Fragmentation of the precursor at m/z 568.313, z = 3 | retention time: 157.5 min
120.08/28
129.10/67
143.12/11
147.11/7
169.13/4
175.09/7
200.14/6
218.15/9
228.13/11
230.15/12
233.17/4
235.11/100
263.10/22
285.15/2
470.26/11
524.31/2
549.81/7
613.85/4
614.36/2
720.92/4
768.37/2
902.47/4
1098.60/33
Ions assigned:
120.08  imm(F)
129.10  y1-H2O
147.11  y1
200.14  y2-H2O
218.15  y2
230.15  TK internal
235.11  a2
263.10  b2
549.81  y10++
613.85  y11++
720.92  y13++
902.47  y8
1098.60  y10
Sequences that fit: {"DFLTKPVEEEALIAK": 0.90}
Theoretical neutral mass: 1701.9189 Da
Share of listed intensity explained: 85%
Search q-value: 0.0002
Source protein: Protein PilH (pilH, Q88D37)
Protein's organism: Pseudomonas putida
Observed mass: 1701.917 Da

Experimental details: The sample was obtained from Pseudomonas putida KT2440. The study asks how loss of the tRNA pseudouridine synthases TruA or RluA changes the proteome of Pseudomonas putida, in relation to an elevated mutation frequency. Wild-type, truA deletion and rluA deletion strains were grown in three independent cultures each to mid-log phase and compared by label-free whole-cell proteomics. The sample: strain: PaW85 (KT2440 isogenic); material: whole cells; genotype: truA deletion; medium: M9 glucose + casamino acids; time: mid-log phase. Digestion was done with trypsin. The instrument in this experiment was LTQ Orbitrap XL.